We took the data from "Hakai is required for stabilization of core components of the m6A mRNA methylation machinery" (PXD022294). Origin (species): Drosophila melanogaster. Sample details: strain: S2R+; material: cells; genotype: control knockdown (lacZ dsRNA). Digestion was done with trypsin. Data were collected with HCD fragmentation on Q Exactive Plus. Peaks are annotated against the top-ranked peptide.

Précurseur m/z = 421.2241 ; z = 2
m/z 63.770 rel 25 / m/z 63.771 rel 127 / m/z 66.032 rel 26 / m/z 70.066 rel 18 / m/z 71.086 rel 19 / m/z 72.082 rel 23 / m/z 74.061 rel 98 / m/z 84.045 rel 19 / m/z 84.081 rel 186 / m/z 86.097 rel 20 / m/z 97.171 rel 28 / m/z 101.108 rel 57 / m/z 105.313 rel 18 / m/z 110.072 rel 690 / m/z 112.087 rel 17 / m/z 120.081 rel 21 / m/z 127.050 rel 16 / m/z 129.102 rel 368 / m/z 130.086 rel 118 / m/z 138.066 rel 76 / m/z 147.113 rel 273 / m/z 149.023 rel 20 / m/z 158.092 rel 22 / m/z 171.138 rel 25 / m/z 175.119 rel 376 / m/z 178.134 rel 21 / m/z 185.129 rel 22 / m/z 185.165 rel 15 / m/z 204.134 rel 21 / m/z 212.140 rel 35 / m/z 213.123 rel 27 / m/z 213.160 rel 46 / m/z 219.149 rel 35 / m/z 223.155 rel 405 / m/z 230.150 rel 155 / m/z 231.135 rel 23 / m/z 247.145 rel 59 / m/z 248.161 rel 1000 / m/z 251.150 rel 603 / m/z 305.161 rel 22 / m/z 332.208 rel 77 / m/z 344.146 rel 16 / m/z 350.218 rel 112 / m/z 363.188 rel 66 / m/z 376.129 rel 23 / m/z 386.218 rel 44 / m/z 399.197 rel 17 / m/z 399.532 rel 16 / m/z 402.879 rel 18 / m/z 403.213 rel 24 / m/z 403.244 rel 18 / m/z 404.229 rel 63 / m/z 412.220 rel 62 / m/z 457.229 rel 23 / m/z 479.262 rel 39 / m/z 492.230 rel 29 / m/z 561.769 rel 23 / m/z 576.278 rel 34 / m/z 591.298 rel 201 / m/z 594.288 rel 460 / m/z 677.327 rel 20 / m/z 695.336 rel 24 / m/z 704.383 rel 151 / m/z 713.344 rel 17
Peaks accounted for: 147.113 y1 | 248.161 y2 | 363.188 y3 | 492.230 y4 | 591.298 y5 | 704.383 y6 | 251.150 b2 | 350.218 b3 | 479.262 b4 | 594.288 b5 | 695.336 b6 | 129.102 y1-H2O | 130.086 y1-NH3 | 230.150 y2-H2O | 231.135 y2-NH3 | 332.208 b3-H2O | 576.278 b5-H2O | 677.327 b6-H2O | 223.155 a2 | 412.220 precursor-H2O++ | 185.165 int LV-CO | 213.160 int LV | 344.146 int VED | 457.229 int LVED | 72.082 immonium V | 74.061 immonium T | 84.045 immonium E-H2O | 84.081 immonium K-NH3 | 86.097 immonium L/I | 101.108 immonium K | 110.072 immonium H
Best hit: HLVEDTK
Confidence: 99%
Not ruled out: none found
Mods: none | Calculated mass: 840.4341 Da | Bond coverage: 6 of 6 | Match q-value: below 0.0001 | Species: Drosophila melanogaster | Order not shown by the fragments: none